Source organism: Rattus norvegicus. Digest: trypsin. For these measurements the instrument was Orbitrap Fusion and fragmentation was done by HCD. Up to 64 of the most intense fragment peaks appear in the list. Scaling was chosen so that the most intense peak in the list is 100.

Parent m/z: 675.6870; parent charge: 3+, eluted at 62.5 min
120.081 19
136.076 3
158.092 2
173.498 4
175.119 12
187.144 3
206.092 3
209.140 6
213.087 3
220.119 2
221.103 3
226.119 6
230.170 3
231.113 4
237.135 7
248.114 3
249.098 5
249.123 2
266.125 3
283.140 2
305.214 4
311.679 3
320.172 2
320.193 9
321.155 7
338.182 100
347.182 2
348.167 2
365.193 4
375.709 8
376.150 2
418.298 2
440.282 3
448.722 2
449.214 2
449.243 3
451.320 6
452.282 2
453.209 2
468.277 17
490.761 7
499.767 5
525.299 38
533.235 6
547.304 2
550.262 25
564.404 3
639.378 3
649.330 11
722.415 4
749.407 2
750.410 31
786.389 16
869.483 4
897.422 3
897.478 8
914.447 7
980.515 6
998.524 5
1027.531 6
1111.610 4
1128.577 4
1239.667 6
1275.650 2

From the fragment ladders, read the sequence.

Precursor record: m/z 675.6870 | charge 3+ | neutral mass 2024.039 Da.

y ladder, read from the C-terminal end, beginning with water plus a proton (19.018):
y1 175.119: +156.101 = R
y2 338.182: +163.063 = Y
y3 453.209: +115.027 = D
y4 550.262: +97.053 = P
y5 649.330: +99.068 = V
y6 786.389: +137.059 = H
y7 914.447: +128.058 = Q
y8 1027.531: +113.084 = L/I
y9 1128.577: +101.046 = T
y10 1275.650: +147.073 = F
Last y -> MH+ (whole peptide): 749.40 = an unresolved gap

Reading from the N-terminal end, the b series starts at a proton (1.007):
b1 468.277: +467.270 = Y with the terminal +304.21
b2 525.299: +57.022 = G
b4 750.410: +225.111 = tentatively P + Q, order unknown
b5 897.478: +147.068 = F
b6 998.524: +101.046 = T
b7 1111.610: +113.086 = L/I
b8 1239.667: +128.057 = Q

Combined: [TMTpro]-YG{225.111}FTLQHVPDYR. These steps give only the mass of each gap. I and L are not distinguished.

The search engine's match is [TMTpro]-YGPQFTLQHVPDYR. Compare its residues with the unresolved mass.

- PQ: calculated 225.111, observed 225.111
Its calculated mass is 2024.044 Da, and the precursor gives 2024.039.

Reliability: firm
Fragment ions:
- 120.08: imm F
- 136.08: imm Y
- 158.09: y1-NH3
- 175.12: y1
- 209.14: HV-CO internal
- 213.09: PD internal
- 226.12: PQ internal
- 231.11: FT-H2O internal
- 237.14: HV internal
- 249.12: FT internal
- 266.13: QH internal
- 283.14: GPQ internal
- 305.21: tag ion
- 320.17: y2-H2O
- 321.16: y2-NH3
- 338.18: y2
- 365.19: QHV internal
- 376.15: PDY internal
- 440.28: a1
- 448.72: y7-H2O(2+)
- 449.21: y7-NH3(2+)
- 453.21: y3
- 468.28: b1
- 525.30: b2
- 533.24: y4-NH3
- 550.26: y4
- 649.33: y5
- 722.42: a4
- 750.41: b4
- 786.39: y6
- 869.48: a5
- 897.42: y7-NH3
- 897.48: b5
- 914.45: y7
- 980.52: b6-H2O
- 998.52: b6
- 1027.53: y8
- 1111.61: b7
- 1128.58: y9
- 1239.67: b8
- 1275.65: y10